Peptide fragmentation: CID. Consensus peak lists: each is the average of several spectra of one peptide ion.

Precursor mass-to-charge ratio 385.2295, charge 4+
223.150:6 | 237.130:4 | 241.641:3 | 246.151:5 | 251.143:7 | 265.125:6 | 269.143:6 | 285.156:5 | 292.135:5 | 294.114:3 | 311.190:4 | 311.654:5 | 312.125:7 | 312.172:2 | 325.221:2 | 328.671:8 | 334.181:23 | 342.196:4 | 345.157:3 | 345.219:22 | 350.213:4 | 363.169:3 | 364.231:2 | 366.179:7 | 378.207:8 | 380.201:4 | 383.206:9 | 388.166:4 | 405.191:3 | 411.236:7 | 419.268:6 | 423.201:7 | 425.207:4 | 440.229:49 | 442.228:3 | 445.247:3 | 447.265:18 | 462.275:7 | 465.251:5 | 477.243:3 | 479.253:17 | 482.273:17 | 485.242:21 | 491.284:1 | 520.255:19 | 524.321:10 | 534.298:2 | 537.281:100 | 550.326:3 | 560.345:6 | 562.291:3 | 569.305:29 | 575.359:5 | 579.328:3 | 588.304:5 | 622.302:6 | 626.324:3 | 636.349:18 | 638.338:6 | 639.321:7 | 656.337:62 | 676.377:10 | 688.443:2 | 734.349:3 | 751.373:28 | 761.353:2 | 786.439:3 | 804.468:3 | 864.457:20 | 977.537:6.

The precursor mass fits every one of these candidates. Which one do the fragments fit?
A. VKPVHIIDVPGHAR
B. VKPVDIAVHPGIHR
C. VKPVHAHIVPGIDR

A
Per candidate, the matched b and y ions number 10 for A, 5 for B and 3 for C.

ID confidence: almost certain
Annotation:
ion	m/z
y2	246.151
y5++	269.143
int(PGH)	292.135
b3	325.221
int(PVH)	334.181
int(IID)	342.196
int(VHI)	350.213
int(PGHA)	363.169
int(HII)	364.231
y3-NH3	366.179
y3	383.206
y4-NH3	423.201
y4	440.229
int(PVHI)	447.265
int(KPVH)	462.275
int(HIID)	479.253
y5-NH3	520.255
y5	537.281
int(PVHII)	560.345
y6	636.349
y7-NH3	734.349
y7	751.373
y8	864.457
y9	977.537